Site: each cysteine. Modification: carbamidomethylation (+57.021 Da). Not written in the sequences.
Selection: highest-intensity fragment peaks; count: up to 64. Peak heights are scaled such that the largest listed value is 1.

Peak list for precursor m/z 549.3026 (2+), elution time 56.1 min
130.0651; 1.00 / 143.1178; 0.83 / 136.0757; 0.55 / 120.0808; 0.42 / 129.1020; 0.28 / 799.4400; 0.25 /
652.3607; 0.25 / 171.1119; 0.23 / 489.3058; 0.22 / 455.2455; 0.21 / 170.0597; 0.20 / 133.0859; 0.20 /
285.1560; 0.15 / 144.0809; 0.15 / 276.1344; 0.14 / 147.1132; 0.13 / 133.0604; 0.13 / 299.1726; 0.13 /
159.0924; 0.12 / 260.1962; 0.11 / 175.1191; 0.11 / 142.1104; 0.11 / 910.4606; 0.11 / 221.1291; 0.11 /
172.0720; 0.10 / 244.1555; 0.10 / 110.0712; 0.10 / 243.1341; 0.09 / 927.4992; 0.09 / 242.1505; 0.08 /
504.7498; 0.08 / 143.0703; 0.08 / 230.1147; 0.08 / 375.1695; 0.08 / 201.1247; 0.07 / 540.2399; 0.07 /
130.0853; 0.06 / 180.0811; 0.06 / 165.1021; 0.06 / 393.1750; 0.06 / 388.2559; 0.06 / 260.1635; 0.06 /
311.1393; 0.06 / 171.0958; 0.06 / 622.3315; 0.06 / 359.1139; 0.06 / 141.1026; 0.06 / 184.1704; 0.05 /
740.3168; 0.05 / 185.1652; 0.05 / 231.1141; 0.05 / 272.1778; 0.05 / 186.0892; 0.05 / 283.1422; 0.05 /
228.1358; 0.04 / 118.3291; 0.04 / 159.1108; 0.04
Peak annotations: 147.1132: y1; 260.1962: y2; 388.2559: y3; 489.3058: y4; 652.3607: y5; 799.4400: y6; 927.4992: y7; 171.1119: b2; 299.1726: b3; 129.1020: y1-H2O; 130.0853: y1-NH3; 910.4606: y7-NH3; 455.2455: y7-H2O^2; 143.1178: a2; 230.1147: int TQ; 242.1505: int IQ; 276.1344: int QF; 283.1422: int FY-CO; 311.1393: int FY; 375.1695: int YTQ-H2O; 393.1750: int YTQ; 120.0808: imm F; 136.0757: imm Y
Assignment: GIQFYTQLK
Posterior probability: 0.99
Error: -1.0 ppm; Share of listed intensity explained: 54%; Bond coverage: 7 of 8; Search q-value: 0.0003; Protein's organism: Homo sapiens; Observed mass: 1096.591 Da; Termini: one end was not made by the enzyme; Stretches of unproven order: G1-I2

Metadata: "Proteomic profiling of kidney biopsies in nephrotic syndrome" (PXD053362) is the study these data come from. Sample species: Homo sapiens. The peptides result from digestion with trypsin. The mass spectrometer used was Orbitrap Exploris 480, with HCD as the fragmentation method.